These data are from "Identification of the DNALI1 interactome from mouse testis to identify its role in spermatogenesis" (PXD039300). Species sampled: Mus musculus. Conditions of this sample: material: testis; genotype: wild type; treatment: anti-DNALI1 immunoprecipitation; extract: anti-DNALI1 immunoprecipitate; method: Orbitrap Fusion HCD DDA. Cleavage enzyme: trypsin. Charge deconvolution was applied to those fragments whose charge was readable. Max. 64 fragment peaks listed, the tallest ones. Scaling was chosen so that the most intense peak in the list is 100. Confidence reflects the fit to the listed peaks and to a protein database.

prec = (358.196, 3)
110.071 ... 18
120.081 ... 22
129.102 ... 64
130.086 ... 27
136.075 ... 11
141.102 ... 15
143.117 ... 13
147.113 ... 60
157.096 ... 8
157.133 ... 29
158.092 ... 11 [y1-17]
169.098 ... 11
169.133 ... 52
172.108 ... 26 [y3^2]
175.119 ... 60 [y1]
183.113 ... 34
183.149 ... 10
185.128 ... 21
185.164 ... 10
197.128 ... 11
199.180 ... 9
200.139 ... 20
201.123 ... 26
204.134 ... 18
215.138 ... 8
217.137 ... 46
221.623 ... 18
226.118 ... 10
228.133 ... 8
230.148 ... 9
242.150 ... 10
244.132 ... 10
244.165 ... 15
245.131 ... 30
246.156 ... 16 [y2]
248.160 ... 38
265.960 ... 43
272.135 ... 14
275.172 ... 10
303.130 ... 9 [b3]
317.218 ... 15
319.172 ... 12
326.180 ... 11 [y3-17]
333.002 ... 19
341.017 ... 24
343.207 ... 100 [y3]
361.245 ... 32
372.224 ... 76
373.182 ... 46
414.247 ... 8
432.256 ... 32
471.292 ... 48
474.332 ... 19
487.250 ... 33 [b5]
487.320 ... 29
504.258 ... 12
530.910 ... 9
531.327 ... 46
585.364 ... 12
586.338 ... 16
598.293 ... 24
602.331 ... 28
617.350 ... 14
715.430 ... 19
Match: TSNLASGVPAR
Conf.: 0.99
Alternative assignments: none close
Modified residues: none
Theoretical neutral mass: 1071.5673 Da
Explained intensity: 17%
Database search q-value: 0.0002
Observed mass: 1071.566 Da
Stretches of unproven order: T1-N3, L4-A5, S6-V8